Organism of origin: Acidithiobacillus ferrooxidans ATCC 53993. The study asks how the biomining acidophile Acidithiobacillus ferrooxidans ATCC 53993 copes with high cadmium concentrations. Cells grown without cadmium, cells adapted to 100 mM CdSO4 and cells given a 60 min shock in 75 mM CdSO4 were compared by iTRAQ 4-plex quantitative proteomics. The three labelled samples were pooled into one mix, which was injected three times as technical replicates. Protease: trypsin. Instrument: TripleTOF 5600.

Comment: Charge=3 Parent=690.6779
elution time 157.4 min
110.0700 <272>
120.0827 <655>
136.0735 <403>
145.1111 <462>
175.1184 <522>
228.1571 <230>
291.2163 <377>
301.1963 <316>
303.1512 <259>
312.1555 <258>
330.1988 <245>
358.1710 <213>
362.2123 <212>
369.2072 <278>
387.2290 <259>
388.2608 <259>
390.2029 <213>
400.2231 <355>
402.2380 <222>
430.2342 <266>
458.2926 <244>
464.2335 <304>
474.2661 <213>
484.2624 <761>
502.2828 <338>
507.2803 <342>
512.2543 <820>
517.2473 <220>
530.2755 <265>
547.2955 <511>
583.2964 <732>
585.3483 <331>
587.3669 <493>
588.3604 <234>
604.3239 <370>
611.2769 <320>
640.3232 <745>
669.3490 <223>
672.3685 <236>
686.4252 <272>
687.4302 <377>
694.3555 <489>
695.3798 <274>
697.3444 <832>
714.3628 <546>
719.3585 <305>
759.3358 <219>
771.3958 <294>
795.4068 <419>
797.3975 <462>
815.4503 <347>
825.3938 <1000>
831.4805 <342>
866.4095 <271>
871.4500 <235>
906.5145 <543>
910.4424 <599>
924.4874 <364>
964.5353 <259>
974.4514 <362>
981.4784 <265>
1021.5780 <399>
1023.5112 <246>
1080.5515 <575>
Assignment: (itraq4)-VFSPSGLDQYLDGAMGLR
Reliability: 60%
Competing matches: another sequence or form (40%)
Peaks accounted for:
110.0700 <272> "n/a"
120.0827 <655> "F immonium"
136.0735 <403> "Y immonium"
145.1111 <462> "intact tag"
175.1184 <522> "y1"
228.1571 <230> "n/a"
291.2163 <377> "n/a"
301.1963 <316> "n/a"
303.1512 <259> "n/a"
312.1555 <258> "n/a"
330.1988 <245> "n/a"
358.1710 <213> "n/a"
362.2123 <212> "n/a"
369.2072 <278> "n/a"
387.2290 <259> "n/a"
388.2608 <259> "n/a"
390.2029 <213> "n/a"
400.2231 <355> "n/a"
402.2380 <222> "n/a"
430.2342 <266> "n/a"
458.2926 <244> "n/a"
464.2335 <304> "n/a"
474.2661 <213> "n/a"
484.2624 <761> "n/a"
502.2828 <338> "n/a"
507.2803 <342> "n/a"
512.2543 <820> "n/a"
517.2473 <220> "n/a"
530.2755 <265> "y5-NH3"
547.2955 <511> "y5"
583.2964 <732> "n/a"
585.3483 <331> "n/a"
587.3669 <493> "n/a"
588.3604 <234> "n/a"
604.3239 <370> "y6"
611.2769 <320> "y11-NH3(2+)"
640.3232 <745> "n/a"
669.3490 <223> "n/a"
672.3685 <236> "n/a"
686.4252 <272> "n/a"
687.4302 <377> "n/a"
694.3555 <489> "n/a"
695.3798 <274> "n/a"
697.3444 <832> "n/a"
714.3628 <546> "n/a"
719.3585 <305> "y7"
759.3358 <219> "n/a"
771.3958 <294> "n/a"
795.4068 <419> "n/a"
797.3975 <462> "n/a"
815.4503 <347> "n/a"
825.3938 <1000> "n/a"
831.4805 <342> "n/a"
866.4095 <271> "n/a"
871.4500 <235> "n/a"
906.5145 <543> "n/a"
910.4424 <599> "n/a"
924.4874 <364> "n/a"
964.5353 <259> "n/a"
974.4514 <362> "n/a"
981.4784 <265> "n/a"
1021.5780 <399> "n/a"
1023.5112 <246> "n/a"
1080.5515 <575> "n/a"